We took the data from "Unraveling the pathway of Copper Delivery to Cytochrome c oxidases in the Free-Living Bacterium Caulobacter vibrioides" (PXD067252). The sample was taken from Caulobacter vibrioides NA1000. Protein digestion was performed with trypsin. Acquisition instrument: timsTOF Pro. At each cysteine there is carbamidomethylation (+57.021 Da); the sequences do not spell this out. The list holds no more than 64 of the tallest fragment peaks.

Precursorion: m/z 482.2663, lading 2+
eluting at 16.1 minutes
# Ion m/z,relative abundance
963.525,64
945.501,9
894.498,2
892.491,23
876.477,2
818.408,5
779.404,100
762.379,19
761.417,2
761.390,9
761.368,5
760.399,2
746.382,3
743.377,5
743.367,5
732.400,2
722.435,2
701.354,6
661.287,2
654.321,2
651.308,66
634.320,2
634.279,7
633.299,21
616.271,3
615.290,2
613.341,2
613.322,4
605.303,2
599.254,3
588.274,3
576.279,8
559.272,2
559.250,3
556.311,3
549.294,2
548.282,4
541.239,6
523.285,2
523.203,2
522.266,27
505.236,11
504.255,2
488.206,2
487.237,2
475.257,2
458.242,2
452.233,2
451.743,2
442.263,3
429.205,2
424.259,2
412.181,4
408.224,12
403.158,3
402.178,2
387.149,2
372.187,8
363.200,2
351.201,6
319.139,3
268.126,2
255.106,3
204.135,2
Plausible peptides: {"ALKENGFGK": "99%"}
Mods: none; Elemental formula: C43H70N12O13; Calculated monoisotopic mass: 962.5185 Da; Precursor mass error: -0.5 ppm; Intensity explained: 77%; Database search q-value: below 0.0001; Protein: Ribosomal silencing factor RsfS (rsfS, A0A0H3CCI2); Protein's organism: Caulobacter vibrioides; Neutral mass: 962.518 Da
Assignments:
204.135  y(2)
319.139  internal NGF
351.201  y(3)
372.187  b(7)-NH3^2
408.224  y(4)
424.259  b(4)-H2O
429.205  internal KENG
442.263  b(4)
505.236  y(5)-NH3
522.266  y(5)
556.311  b(5)
613.322  b(6)
633.299  y(6)-H2O
634.279  y(6)-NH3
651.308  y(6)
732.400  a(7)
743.367  b(7)-NH3
760.399  b(7)
761.390  y(7)-H2O
762.379  y(7)-NH3
779.404  y(7)
892.491  y(8)
963.525  p